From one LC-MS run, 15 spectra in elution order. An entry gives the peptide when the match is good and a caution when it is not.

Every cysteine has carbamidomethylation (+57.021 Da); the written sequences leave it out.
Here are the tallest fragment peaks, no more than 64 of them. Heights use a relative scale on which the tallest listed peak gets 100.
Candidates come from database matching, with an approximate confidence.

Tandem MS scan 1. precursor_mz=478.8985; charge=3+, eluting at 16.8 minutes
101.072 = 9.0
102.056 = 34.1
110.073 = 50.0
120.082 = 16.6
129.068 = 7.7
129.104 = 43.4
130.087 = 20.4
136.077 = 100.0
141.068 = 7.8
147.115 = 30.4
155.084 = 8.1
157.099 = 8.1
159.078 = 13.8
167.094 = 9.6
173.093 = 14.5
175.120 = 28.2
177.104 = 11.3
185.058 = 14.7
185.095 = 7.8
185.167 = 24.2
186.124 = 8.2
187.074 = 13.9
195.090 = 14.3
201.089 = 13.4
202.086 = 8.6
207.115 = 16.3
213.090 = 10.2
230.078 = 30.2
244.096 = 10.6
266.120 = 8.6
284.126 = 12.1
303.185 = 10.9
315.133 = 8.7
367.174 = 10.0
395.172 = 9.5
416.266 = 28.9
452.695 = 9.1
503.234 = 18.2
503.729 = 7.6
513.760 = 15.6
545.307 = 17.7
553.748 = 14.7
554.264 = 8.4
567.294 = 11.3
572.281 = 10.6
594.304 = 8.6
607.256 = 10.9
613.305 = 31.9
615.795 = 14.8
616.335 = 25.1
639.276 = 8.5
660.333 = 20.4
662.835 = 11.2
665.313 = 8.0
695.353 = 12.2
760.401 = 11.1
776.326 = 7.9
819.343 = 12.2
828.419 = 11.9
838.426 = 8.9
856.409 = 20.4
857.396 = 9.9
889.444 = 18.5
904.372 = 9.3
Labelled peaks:
175.120  y1+ +R
303.185  y2+ +Q
416.266  y3+ +L
545.307  y4+ +E
616.335  y5+ +A
828.419  y7+ +PD
201.089  b2+ +AE
395.172  b4+ +GH
607.256  b6+ +PD
819.343  b8+ +PD
173.093  a2+
367.174  a4+
284.126  internal PDA
101.072  immonium Q
102.056  immonium E
110.073  immonium H
Match: AEGHPDPDAELQR
Est. probability: 0.99
Modifications: none
Calculated mass: 1433.6535 Da
Intensity explained: 28%
Protein's organism: Homo sapiens

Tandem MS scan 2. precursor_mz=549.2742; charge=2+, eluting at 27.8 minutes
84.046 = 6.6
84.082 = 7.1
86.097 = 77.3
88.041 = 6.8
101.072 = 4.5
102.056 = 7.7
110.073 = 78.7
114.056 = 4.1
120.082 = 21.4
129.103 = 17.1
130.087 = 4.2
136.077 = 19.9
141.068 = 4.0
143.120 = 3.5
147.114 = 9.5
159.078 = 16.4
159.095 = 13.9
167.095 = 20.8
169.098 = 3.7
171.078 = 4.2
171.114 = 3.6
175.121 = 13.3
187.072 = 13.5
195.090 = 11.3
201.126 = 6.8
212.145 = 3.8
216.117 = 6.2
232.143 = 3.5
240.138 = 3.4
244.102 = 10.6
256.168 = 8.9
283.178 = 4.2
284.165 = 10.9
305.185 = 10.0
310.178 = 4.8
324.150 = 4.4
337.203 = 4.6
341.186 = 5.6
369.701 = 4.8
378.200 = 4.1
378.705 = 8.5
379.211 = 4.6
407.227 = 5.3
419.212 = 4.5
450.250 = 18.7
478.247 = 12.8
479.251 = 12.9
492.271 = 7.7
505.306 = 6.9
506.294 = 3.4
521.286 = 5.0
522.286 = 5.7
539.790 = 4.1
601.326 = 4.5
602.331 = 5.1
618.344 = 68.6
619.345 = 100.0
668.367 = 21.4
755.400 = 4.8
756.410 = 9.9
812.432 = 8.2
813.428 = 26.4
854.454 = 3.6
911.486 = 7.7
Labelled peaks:
147.114  y1+ +K
305.185  y3+ +SA
505.306  y5+ +TV
668.367  y6+ +Y
854.454  y7+ +W
911.486  y8+ +G
187.072  b2+ +DA
129.103  y1-H2O+
130.087  y1-NH3+
201.126  y2-NH3+
419.212  y7-NH3++
88.041  a1+
159.078  a2+
84.082  immonium K-NH3
136.077  immonium Y
159.095  immonium W
Match: DAGWYTVSAK
Est. probability: 0.90
Modifications: none
Calculated mass: 1096.5189 Da
Intensity explained: 20%
Protein's organism: Homo sapiens

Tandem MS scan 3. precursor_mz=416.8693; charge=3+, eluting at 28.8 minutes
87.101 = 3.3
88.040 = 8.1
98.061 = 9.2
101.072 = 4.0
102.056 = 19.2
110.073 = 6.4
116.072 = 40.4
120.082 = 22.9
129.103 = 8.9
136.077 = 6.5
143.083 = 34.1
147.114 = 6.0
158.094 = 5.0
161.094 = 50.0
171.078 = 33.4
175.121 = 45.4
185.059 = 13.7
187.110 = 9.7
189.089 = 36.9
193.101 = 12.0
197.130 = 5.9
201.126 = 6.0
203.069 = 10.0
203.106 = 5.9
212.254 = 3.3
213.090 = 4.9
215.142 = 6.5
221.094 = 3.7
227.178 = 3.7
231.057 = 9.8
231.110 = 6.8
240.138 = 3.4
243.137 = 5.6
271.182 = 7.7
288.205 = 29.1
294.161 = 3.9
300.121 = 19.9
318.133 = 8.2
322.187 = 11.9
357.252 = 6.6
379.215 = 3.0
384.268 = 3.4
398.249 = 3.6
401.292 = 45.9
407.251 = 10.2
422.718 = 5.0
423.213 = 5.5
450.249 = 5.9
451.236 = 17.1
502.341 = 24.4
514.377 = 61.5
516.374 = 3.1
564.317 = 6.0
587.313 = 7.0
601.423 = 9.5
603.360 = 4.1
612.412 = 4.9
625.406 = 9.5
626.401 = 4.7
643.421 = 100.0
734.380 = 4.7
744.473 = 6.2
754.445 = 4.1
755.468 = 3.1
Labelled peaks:
175.121  y1+ +R
379.215  y3+ +FG
450.249  y4+ +A
587.313  y5+ +H
294.161  y5++
734.380  y6+ +F
158.094  y1-NH3+
423.213  y7-NH3++
88.040  a1+
203.069  a2+
101.072  immonium Q
110.073  immonium H
120.082  immonium F
Match: DDGVQFHAFGR
Est. probability: 0.80

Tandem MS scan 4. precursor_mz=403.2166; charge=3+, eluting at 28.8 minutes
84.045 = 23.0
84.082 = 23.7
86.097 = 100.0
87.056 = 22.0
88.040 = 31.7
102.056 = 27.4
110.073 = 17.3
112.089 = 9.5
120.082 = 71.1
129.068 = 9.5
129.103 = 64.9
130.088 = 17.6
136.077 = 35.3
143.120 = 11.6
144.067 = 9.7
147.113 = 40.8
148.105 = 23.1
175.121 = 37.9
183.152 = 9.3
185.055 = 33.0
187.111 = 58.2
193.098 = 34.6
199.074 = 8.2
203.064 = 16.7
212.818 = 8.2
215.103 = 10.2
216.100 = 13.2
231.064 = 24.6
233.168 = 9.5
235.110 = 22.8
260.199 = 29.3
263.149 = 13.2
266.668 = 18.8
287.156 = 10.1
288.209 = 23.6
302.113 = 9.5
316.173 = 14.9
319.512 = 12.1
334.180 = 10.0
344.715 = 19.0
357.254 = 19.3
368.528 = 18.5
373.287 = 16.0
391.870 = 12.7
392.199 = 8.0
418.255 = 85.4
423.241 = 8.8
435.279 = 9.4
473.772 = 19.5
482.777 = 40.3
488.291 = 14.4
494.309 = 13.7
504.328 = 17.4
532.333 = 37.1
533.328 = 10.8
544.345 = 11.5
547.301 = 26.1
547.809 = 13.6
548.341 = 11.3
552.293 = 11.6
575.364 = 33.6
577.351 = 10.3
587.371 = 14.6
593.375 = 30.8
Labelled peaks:
175.121  y1+ +R
288.209  y2+ +I
435.279  y3+ +F
532.333  y4+ +P
266.668  y4++
344.715  y5++ +R
418.255  y6++ +F
482.777  y7++ +E
547.301  y8++ +E
473.772  y7-H2O++
87.056  a1+
216.100  a2+
84.045  immonium E-H2O
86.097  immonium L/I
102.056  immonium E
112.089  immonium R-NH3
120.082  immonium F
Match: NEEFRPFIR
Est. probability: 0.99
Modifications: none
Calculated mass: 1206.6146 Da
Intensity explained: 39%
Protein's organism: Homo sapiens

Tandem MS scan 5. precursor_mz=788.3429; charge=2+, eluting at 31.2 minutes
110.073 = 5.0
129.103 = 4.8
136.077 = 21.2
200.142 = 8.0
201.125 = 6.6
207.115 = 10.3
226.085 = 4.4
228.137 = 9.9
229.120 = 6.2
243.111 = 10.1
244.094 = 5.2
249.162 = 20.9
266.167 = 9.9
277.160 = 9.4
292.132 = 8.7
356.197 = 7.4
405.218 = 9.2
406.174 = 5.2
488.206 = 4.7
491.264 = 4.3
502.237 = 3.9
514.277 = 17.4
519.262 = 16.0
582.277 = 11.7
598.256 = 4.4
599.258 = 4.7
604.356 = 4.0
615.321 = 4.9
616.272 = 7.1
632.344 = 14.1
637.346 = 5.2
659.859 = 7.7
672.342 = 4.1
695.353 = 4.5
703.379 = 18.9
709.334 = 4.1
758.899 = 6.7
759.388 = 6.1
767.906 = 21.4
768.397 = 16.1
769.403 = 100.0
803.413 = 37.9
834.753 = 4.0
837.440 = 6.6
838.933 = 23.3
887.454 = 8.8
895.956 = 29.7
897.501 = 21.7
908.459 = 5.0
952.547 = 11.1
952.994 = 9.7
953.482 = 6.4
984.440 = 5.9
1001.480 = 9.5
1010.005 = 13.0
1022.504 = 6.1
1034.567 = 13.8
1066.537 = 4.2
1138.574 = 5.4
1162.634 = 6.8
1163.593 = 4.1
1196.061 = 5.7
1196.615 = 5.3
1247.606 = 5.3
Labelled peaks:
582.277  y5+
695.353  y6+ +I
984.440  y8+ +CE
129.103  y1-H2O+
200.142  y2-H2O+
201.125  y2-NH3+
598.256  y10-NH3++
207.115  a2+
Match: SFENNCEIGCFAK
Est. probability: 0.70

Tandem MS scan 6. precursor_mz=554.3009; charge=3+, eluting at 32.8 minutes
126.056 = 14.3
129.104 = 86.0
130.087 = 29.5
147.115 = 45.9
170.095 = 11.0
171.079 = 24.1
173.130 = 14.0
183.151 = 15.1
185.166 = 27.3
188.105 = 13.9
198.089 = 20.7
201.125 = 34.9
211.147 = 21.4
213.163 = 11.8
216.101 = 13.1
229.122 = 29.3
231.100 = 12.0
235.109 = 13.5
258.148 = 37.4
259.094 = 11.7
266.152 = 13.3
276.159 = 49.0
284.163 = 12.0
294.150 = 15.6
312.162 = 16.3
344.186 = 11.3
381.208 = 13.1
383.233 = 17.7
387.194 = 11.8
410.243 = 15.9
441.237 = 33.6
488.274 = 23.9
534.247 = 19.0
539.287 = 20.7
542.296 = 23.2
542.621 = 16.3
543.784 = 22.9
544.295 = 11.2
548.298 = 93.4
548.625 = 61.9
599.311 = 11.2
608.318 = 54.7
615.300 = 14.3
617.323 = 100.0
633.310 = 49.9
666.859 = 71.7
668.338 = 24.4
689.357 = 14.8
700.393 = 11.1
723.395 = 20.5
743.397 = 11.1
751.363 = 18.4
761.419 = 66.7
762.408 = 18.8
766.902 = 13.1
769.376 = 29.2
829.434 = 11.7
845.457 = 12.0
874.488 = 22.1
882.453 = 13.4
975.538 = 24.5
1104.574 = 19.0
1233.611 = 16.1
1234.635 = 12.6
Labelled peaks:
147.115  y1+ +K
276.159  y2+ +E
761.419  y6+
381.208  y6++
874.488  y7+ +L
666.859  y11++
723.395  y12++ +I
766.902  y13++ +S
216.101  b2+ +QS
129.104  y1-H2O+
130.087  y1-NH3+
258.148  y2-H2O+
743.397  y6-H2O+
198.089  b2-H2O+
312.162  b3-NH3+
769.376  b7-H2O+
882.453  b8-H2O+
188.105  a2+
548.298  precursor-H2O+++
548.625  precursor-NH3+++
Match: QSISELELEDKLEK
Est. probability: 0.99
Modifications: none
Calculated mass: 1659.8567 Da
Intensity explained: 44%
Protein's organism: Homo sapiens

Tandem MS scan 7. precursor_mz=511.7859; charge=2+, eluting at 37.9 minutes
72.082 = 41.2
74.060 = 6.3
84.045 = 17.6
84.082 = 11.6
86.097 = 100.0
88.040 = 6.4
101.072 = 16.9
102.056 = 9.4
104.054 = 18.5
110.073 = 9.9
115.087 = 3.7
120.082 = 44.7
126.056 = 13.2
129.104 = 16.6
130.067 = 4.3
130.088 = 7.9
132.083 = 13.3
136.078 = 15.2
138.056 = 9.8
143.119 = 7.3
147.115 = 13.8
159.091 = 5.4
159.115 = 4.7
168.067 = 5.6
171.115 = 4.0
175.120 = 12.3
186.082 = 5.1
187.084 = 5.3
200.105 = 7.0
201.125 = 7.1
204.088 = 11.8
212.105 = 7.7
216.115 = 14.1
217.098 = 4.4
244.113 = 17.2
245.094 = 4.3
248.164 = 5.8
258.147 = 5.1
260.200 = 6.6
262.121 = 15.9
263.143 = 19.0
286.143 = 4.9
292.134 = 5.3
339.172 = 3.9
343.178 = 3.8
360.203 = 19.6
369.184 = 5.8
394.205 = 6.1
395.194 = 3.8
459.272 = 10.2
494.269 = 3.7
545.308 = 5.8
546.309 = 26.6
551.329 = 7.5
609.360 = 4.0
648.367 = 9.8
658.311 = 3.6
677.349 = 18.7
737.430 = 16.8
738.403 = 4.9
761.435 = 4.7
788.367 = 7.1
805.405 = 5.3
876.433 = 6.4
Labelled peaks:
147.115  y1+ +K
248.164  y2+ +T
648.367  y6+
761.435  y7+ +L
262.121  b2+ +FN
876.433  b8+
129.104  y1-H2O+
130.088  y1-NH3+
244.113  b2-H2O+
245.094  b2-NH3+
74.060  immonium T
84.045  immonium E-H2O
84.082  immonium K-NH3
86.097  immonium L/I
102.056  immonium E
120.082  immonium F
Match: FNLGTIETK
Est. probability: 0.40

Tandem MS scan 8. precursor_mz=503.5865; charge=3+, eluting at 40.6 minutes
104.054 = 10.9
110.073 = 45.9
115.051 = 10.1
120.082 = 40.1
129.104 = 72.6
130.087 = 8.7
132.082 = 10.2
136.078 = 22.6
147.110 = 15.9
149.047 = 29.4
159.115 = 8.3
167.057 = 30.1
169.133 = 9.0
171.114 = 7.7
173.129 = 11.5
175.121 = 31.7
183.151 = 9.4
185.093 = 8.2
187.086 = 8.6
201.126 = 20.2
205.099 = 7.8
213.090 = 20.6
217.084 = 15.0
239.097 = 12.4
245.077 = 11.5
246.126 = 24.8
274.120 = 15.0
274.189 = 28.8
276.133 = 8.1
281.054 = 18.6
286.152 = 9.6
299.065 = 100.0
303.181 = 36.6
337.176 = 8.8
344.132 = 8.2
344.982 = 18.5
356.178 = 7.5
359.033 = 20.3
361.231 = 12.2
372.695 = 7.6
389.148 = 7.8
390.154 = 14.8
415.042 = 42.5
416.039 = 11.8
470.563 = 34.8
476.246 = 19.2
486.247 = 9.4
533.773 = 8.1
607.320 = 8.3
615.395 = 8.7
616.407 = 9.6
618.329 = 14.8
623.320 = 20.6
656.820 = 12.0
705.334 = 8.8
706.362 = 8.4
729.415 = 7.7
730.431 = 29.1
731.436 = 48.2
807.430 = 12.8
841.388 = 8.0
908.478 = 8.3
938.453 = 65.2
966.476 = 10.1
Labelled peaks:
175.121  y1+ +R
476.246  y4+ +DVS
623.320  y5+ +F
841.388  y7+ +SM
938.453  y8+ +P
533.773  y9++ +K
656.820  y11++ +DM
705.334  y12++ +P
470.563  y12+++
286.152  b5++
169.133  a2+
104.054  immonium M
120.082  immonium F
Match: VPDMKPSMFDVSR
Est. probability: 0.99
Modifications: none
Calculated mass: 1507.7163 Da
Intensity explained: 23%
Protein's organism: Homo sapiens

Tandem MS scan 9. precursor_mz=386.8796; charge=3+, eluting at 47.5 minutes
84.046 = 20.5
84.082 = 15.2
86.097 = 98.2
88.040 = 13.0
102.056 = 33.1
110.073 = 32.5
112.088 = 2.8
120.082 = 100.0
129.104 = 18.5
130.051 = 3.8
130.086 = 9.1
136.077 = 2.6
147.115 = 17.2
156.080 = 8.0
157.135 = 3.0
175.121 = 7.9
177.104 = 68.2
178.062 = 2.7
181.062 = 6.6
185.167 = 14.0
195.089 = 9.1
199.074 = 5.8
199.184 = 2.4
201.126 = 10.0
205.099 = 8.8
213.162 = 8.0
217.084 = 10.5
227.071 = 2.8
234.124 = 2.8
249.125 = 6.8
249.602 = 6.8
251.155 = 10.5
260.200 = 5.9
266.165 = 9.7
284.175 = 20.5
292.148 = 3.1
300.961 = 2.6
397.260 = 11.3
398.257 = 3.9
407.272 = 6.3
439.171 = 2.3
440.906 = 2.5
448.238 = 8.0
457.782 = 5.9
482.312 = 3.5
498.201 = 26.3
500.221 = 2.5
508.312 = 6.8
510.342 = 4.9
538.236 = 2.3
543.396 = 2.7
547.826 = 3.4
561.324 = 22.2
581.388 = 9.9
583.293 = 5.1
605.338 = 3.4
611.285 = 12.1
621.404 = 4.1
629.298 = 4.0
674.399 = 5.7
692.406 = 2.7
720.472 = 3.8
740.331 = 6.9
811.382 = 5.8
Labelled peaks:
147.115  y1+ +K
260.200  y2+ +L
407.272  y3+ +F
508.312  y4+ +T
621.404  y5+ +L
720.472  y6+ +V
457.782  y8++ +GH
439.171  b4+
538.236  b5+ +V
129.104  y1-H2O+
130.086  y1-NH3+
227.071  b2-H2O+
88.040  a1+
217.084  a2+
185.167  internal VL-CO
195.089  internal GH
213.162  internal VL
249.125  internal TF
84.046  immonium E-H2O
84.082  immonium K-NH3
86.097  immonium L/I
102.056  immonium E
110.073  immonium H
120.082  immonium F
Match: DEGHVLTFLK
Est. probability: 0.90
Modifications: none
Calculated mass: 1157.6081 Da
Intensity explained: 57%
Protein's organism: Homo sapiens

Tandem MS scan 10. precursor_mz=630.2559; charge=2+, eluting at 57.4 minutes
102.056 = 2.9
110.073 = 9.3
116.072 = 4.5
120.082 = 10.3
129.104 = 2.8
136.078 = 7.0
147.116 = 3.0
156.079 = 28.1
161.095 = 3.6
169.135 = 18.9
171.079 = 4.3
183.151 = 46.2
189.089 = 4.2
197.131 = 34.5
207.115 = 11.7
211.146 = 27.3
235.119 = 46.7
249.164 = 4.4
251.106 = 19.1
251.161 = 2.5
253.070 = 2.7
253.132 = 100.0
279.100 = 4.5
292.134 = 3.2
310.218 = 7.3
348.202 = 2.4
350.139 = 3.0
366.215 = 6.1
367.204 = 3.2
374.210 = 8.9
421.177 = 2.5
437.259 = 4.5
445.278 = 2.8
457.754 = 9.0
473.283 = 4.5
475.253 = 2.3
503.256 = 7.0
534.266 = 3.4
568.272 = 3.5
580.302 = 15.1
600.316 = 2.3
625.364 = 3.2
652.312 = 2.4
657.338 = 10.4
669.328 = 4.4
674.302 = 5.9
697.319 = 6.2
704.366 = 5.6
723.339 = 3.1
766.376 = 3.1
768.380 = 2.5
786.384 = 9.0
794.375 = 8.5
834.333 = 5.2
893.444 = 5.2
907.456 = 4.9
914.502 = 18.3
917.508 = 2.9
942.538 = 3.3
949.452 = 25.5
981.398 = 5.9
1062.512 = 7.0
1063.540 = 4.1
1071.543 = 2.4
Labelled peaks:
147.116  y1+ +K
367.204  y3+ +YG
674.302  y5+ +FC
834.333  y6+ +C
981.398  y7+ +F
279.100  b2+ +DY
129.104  y1-H2O+
251.106  a2+
120.082  immonium F
136.078  immonium Y
Match: DYFCFCYGK
Est. probability: 0.70

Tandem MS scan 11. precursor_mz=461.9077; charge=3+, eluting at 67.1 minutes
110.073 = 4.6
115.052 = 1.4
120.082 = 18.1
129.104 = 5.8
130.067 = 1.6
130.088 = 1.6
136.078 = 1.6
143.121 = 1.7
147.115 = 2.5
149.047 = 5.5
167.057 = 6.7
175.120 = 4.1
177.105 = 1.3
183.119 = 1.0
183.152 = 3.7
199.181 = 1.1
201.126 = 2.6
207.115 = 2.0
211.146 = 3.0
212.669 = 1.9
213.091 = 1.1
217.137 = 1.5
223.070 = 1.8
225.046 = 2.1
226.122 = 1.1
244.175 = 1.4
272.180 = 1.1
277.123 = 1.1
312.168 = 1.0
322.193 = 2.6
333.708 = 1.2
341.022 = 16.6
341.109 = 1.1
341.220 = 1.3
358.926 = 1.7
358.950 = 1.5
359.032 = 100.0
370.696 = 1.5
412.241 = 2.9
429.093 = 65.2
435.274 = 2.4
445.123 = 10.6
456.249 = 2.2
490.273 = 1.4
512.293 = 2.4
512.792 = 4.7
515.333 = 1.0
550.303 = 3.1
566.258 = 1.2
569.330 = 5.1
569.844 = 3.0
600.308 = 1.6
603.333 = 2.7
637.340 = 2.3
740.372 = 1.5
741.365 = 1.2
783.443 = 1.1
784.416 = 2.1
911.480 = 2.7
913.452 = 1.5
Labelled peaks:
175.120  y1+ +R
322.193  y2+ +F
435.274  y3+ +I
550.303  y4+ +D
637.340  y5+ +S
784.416  y6+ +F
913.452  y7+ +E
115.052  b2+ +GG
600.308  b6+
120.082  immonium F
Match: GGLDKEFSDIFR
Est. probability: 0.90
Modifications: none
Calculated mass: 1382.6830 Da
Intensity explained: 12%
Protein's organism: Homo sapiens

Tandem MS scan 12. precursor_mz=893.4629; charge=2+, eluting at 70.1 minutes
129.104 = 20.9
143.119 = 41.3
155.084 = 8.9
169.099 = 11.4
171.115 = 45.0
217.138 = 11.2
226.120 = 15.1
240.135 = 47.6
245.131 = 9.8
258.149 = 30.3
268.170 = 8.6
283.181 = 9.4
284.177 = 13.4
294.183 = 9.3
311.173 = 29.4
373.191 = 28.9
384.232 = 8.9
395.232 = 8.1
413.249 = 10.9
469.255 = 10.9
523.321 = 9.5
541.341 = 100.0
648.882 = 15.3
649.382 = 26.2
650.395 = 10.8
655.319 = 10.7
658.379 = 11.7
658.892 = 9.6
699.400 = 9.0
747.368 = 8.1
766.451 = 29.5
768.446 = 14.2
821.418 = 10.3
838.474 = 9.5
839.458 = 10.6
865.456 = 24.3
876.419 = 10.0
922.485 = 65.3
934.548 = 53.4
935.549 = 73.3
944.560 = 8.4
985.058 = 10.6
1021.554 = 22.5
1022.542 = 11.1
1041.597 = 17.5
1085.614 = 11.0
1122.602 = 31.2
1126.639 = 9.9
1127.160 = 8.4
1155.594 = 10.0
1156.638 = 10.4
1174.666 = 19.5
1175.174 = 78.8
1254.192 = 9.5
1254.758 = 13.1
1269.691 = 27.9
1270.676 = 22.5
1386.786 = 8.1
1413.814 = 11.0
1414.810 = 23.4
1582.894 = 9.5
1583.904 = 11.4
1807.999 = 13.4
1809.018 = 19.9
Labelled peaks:
284.177  y2+ +HK
469.255  y5+ +GGA
655.319  y7+ +GE
865.456  y9+ +PL
922.485  y10+ +G
1021.554  y11+ +V
1122.602  y12+ +T
1269.691  y13+ +F
821.418  y16++ +PFQ
129.104  y1-H2O+
Match: GSPFQFTVGPLGEGGAHK
Est. probability: 0.90
Modifications: none
Calculated mass: 1784.8846 Da
Intensity explained: 18%

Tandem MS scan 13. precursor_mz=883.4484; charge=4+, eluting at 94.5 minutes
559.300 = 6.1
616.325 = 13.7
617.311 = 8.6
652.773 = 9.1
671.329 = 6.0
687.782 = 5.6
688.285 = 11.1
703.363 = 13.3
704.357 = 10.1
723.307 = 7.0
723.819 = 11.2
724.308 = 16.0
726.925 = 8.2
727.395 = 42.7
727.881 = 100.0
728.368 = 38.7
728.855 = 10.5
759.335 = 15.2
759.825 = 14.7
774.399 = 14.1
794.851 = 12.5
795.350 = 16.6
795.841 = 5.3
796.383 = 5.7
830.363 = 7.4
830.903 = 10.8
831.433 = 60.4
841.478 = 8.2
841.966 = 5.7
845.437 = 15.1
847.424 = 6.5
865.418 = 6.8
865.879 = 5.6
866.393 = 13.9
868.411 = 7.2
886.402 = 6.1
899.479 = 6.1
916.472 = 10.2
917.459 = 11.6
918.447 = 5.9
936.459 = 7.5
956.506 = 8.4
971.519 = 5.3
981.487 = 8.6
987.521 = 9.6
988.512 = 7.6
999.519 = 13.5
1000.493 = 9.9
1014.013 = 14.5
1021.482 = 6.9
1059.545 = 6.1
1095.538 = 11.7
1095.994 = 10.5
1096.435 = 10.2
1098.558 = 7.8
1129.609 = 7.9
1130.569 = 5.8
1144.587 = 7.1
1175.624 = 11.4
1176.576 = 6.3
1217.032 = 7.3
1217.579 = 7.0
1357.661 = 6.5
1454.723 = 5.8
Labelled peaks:
841.478  y15++
956.506  y17++ +DN(deam)
1014.013  y18++ +D
1095.538  y19++ +Y
886.402  b8+
1098.558  b10+ +LV
671.329  b12++ +NE
1357.661  y24-H2O++
868.411  b8-H2O+
981.487  b9-H2O+
Match: FAHTNVESLVNEYDDN(deam)GEGIILFRPSHLTNK
Est. probability: 0.40
Also possible: FAHTNVESLVNEYDDNGEGIILFRPSHLTN(deam)K - 0.15
Same sequence; the site is what is uncertain.

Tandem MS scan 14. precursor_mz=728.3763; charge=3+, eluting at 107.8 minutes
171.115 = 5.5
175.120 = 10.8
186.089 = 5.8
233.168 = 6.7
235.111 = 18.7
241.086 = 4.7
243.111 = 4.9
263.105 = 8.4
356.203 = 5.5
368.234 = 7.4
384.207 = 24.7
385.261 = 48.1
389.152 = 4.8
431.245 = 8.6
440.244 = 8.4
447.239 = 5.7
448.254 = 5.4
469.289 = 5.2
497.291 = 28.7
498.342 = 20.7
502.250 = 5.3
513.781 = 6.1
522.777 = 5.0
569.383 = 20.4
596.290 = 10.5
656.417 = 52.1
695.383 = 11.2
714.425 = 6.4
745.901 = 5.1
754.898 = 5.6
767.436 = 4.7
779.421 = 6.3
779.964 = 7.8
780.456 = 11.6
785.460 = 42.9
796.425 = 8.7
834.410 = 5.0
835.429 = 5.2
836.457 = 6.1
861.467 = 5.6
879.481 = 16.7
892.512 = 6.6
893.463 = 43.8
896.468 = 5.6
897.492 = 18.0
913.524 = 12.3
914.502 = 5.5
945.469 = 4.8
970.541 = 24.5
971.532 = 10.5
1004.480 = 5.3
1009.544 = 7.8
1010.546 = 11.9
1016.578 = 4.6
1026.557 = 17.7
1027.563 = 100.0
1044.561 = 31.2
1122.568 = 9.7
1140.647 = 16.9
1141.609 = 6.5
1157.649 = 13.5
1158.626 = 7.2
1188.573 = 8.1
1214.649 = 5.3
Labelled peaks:
596.290  y5+
893.463  y8+ +PTV
447.239  y8++
1122.568  y10+ +TQ
263.105  b2+ +DF
834.410  b8+
1004.480  y9-NH3+
389.152  b4-H2O+
235.111  a2+
Match: DFGSLSNLQVTQPTVGMNFK
Est. probability: 0.65

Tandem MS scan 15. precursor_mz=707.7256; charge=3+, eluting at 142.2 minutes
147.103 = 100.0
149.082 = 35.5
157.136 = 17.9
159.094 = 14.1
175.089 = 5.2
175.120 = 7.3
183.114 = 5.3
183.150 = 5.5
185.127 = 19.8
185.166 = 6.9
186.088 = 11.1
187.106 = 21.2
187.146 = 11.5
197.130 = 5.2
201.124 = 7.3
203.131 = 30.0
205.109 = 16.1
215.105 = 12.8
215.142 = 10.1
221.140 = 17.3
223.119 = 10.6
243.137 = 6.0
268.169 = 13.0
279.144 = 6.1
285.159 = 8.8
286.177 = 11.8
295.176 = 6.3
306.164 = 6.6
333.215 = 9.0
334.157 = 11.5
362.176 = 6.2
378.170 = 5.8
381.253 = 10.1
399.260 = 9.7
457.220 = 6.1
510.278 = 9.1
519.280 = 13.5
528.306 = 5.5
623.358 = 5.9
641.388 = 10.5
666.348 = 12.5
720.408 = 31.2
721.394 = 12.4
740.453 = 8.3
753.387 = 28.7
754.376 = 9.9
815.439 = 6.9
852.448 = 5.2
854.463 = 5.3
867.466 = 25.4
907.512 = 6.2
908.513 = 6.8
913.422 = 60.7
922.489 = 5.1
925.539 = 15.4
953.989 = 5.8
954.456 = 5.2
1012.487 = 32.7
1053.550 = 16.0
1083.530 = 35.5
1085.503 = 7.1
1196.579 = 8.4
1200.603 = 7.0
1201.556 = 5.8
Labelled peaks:
333.215  y3+ +SVK
519.280  y5+ +GE
666.348  y6+ +F
753.387  y7+ +S
913.422  y8+ +C
1012.487  y9+ +V
1083.530  y10+ +A
1196.579  y11+ +I
185.127  b2+ +AL
286.177  b3+ +T
399.260  b4+ +L
641.388  b6+ +LE
740.453  b7+ +V
925.539  b9+ +GQ
223.119  y4-NH3++
268.169  b3-H2O+
381.253  b4-H2O+
907.512  b9-H2O+
908.513  b9-NH3+
157.136  a2+
285.159  internal VGQ
Match: ALTLLEVGQIAVCSFGESVK
Est. probability: 0.99
Modifications: only the fixed ones
Calculated mass: 2120.1187 Da
Intensity explained: 39%
Protein's organism: Homo sapiens

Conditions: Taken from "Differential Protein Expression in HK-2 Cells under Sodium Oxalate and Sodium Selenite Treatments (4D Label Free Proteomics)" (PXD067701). Organism(s): Homo sapiens. Experimental condition: strain: HK-2; material: cells. Digestion: trypsin. Spectra were acquired by HCD fragmentation; the instrument was Q Exactive.